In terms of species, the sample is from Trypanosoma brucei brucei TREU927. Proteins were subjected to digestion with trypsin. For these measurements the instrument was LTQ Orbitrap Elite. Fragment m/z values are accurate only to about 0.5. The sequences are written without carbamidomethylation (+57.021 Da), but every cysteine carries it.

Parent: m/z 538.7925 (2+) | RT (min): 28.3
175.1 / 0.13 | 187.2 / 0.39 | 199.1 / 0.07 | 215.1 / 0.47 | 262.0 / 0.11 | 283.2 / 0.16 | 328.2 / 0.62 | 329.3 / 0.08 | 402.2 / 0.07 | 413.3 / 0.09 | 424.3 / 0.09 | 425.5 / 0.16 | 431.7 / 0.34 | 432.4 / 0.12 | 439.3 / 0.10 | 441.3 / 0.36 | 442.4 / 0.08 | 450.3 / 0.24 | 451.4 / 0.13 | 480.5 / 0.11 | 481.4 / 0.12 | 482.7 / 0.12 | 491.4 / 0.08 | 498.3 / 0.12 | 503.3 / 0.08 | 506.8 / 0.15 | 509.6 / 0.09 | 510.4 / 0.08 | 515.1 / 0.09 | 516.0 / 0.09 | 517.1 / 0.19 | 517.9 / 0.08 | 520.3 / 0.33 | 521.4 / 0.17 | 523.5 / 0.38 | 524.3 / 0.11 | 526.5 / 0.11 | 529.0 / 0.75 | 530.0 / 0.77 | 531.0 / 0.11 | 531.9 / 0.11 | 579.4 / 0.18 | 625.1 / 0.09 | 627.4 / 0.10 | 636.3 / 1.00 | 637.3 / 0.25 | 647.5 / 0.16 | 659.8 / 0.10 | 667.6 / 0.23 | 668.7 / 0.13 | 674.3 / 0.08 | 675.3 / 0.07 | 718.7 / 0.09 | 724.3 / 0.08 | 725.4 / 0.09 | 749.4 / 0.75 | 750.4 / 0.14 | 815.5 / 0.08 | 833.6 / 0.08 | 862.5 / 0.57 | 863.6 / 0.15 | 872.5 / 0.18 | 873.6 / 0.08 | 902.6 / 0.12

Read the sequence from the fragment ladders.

The precursor ion (m/z 538.7925, charge 2+) has a neutral mass of 1075.570 Da.

The y series is read from the C-terminus and starts from water plus a proton (19.018):
y1 175.1: +156.1 = R
y2 262.0: +86.9 = S
y4 450.3: +188.3 = possibly G + M, or S + T (order not shown)
y5 579.4: +129.1 = E
y6 636.3: +56.9 = G
y7 749.4: +113.1 = L/I
y8 862.5: +113.1 = L/I
Delta mass, final y ion to intact peptide (MH+): 214.1 = possibly D + V, or L/I + T (order not shown)

b ladder, read from the N-terminal end, beginning with a proton (1.007):
b2 215.1: +214.1 = possibly D + V, or L/I + T (order not shown)
b3 328.2: +113.1 = L/I
b4 441.3: +113.1 = L/I
b5 498.3: +57.0 = G
b6 627.4: +129.1 = E
b8 815.5: +188.1 = possibly G + M, or S + T (order not shown)
b9 902.6: +87.1 = S
Interval from the last b ion to the full peptide (MH+ less H2O): 156.0 = R

So far the sequence reads {214.1}LLGE{188.1}SR, with masses in place of the unread parts. Each L may be isoleucine.

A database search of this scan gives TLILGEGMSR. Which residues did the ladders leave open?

214.1 Da is TL, whose residues add up to 214.132.
188.1 Da is GM, whose residues add up to 188.062.
Total: 1075.570 Da calculated, 1075.570 Da from the precursor.

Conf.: 99%
Peak identities: [(175.1, "y1"), (262.0, "y2"), (450.3, "y4"), (579.4, "y5"), (636.3, "y6"), (749.4, "y7"), (862.5, "y8"), (431.7, "y8^2"), (215.1, "b2"), (328.2, "b3"), (441.3, "b4"), (498.3, "b5"), (627.4, "b6"), (815.5, "b8"), (902.6, "b9"), (187.2, "a2"), (413.3, "a4"), (530.0, "precursor-H2O^2"), (442.4, "b4 M+1"), (637.3, "y6 M+1"), (750.4, "y7 M+1"), (863.6, "y8 M+1")]